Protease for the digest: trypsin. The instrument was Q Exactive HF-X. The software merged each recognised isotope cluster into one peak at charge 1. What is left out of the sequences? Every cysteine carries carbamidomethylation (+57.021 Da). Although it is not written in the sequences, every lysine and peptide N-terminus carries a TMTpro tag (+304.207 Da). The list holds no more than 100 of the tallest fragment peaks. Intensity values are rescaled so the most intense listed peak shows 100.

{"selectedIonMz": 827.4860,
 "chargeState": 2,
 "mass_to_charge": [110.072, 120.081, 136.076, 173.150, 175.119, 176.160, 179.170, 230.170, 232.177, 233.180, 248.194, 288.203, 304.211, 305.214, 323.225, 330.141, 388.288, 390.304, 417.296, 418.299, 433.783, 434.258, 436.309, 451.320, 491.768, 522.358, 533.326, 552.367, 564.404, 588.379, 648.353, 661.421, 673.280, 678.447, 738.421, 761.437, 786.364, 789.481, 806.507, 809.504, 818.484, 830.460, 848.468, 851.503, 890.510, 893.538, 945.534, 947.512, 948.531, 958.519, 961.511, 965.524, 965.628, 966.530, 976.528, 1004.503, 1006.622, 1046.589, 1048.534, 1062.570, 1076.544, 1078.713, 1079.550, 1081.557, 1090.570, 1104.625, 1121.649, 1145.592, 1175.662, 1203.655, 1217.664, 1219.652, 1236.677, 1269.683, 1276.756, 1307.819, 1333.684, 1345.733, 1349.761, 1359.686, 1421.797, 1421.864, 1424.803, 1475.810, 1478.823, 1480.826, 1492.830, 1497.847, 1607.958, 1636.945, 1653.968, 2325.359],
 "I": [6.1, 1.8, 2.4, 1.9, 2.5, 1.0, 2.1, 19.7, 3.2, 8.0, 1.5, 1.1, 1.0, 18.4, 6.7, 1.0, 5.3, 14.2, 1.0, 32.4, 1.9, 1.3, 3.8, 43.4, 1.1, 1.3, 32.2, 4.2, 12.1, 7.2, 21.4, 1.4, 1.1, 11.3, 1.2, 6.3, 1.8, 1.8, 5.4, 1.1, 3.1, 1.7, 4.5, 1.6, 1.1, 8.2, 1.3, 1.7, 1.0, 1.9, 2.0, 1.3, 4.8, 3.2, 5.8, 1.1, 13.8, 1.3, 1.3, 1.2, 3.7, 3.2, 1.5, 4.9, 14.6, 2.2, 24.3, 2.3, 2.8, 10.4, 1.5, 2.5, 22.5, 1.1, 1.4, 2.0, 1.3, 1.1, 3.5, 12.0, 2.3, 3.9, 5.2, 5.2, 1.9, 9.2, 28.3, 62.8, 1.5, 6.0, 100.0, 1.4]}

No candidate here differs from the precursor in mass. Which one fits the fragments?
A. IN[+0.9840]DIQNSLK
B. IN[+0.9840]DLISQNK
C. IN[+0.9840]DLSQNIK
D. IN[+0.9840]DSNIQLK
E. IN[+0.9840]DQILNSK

It is C, IN[+0.9840]DLSQNIK.

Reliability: very strong
Peak labels: y1 at 451.320 | y2 at 564.404 | y3 at 678.447 | y4 at 806.507 | y5 at 893.538 | y6 at 1006.622 | y7 at 1121.649 | y8 at 1236.677 | b1 at 418.299 | b2 at 533.326 | b3 at 648.353 | b4 at 761.437 | b5 at 848.468 | b6 at 976.528 | b7 at 1090.570 | b8 at 1203.655 | y3-NH3 at 661.421 | y4-NH3 at 789.481 | y7-NH3 at 1104.625 | y8-NH3 at 1219.652 | b5-H2O at 830.460 | b6-H2O at 958.519 | a1 at 390.304 | a6 at 948.531 | a7 at 1062.570 | a8 at 1175.662 | p-H2O²⁺ at 818.484 | p at 1653.968 | SQN internal at 330.141 | tag ion at 305.214